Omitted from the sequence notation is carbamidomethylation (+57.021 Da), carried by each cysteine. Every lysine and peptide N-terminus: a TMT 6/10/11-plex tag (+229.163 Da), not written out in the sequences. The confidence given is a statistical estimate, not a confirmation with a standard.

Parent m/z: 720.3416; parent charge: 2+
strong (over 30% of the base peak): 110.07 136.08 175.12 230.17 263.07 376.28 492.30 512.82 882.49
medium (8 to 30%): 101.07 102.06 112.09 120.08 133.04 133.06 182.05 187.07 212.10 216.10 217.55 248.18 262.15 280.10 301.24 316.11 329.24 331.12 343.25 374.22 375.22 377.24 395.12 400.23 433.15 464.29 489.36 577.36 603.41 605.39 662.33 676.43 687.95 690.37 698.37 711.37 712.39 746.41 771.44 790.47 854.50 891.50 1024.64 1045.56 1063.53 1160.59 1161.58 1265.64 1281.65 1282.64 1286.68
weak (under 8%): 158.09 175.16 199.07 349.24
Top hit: VYINYYDM[+15.9949]N (confident)
Chemical formula: C63[13C]4H95N12[15N]O20S
Precursor error: +3.1 ppm
Share of listed intensity explained: 36%
Measured neutral mass: 1438.669 Da
Termini: one end was not made by the enzyme
Residues the ladder does not order: N4-Y5
Fragment ions: y1 at 133.06, y2 at 280.10, y3 at 395.12, b1 at 329.24, b2 at 492.30, b3 at 605.39, b5 at 882.49, b6 at 1045.56, b7 at 1160.59, y2-CH4SO at 216.10, y2-NH3 at 263.07, y3-CH4SO at 331.12, a1 at 301.24, a5 at 854.50, imm Y at 136.08, cleaved tag at 230.17

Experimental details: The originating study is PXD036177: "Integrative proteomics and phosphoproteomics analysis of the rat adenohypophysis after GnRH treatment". Organism: Rattus norvegicus. Sample details: material: adenohypophysis; multiplexed conditions: negative control and GnRH (gonadorelin) treated. Proteolysis: trypsin. Spectra were acquired by HCD fragmentation; the instrument was Q Exactive HF.